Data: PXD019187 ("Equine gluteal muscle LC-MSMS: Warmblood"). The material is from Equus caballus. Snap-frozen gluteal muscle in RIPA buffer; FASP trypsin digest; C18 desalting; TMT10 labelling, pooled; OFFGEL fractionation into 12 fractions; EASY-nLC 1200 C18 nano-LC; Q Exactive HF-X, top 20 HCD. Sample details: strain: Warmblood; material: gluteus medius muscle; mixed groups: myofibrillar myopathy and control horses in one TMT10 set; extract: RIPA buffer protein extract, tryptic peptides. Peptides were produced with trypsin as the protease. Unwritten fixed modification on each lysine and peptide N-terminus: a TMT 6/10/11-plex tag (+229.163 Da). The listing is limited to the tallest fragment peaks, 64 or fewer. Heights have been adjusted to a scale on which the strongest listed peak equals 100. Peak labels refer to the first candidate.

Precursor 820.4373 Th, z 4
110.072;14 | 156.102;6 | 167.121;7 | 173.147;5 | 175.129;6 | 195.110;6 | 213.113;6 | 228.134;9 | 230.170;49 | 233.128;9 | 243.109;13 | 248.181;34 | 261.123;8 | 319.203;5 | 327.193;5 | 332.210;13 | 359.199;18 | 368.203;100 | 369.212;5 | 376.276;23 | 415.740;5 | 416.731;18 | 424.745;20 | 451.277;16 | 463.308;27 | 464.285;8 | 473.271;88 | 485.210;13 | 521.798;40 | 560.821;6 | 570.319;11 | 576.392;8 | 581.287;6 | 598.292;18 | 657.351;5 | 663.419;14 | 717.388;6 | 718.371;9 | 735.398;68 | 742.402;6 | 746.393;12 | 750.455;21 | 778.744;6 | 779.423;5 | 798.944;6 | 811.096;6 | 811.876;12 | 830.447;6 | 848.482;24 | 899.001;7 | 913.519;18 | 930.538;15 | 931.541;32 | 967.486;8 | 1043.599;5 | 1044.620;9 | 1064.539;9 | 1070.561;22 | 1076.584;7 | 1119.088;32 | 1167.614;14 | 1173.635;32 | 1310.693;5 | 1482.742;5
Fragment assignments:
376.276 → y1
463.308 → y2
576.392 → y3
663.419 → y4
750.455 → y5
913.519 → y6
1076.584 → y7
1173.635 → y8
1310.693 → y9
899.001 → y11²⁺
1070.561 → y14²⁺
1119.088 → y15²⁺
746.393 → y15³⁺
1167.614 → y16²⁺
778.744 → y16³⁺
811.096 → y17³⁺
735.398 → b4
368.203 → b4²⁺
848.482 → b5
424.745 → b5²⁺
473.271 → b6²⁺
521.798 → b7²⁺
570.319 → b8²⁺
717.388 → b4-H2O
718.371 → b4-NH3
359.199 → b4-H2O²⁺
415.740 → b5-H2O²⁺
167.121 → internal PP-CO
195.110 → internal PP
233.128 → internal PY-CO
261.123 → internal PY
967.486 → internal PMDEKH
110.072 → H immonium
230.170 → intact tag
Ranking:
* RSFDIPPPPMDEKHPYYSSISK (very strong, 99%)
Molecular formula: C142[13C]12H235N32[15N]3O41S; Error: -6.5 ppm; Cleavages seen: 15 of 21; Protein: Phosphoglycerate mutase (PGAM2, A0A9L0TKB5); Taxon: Equus caballus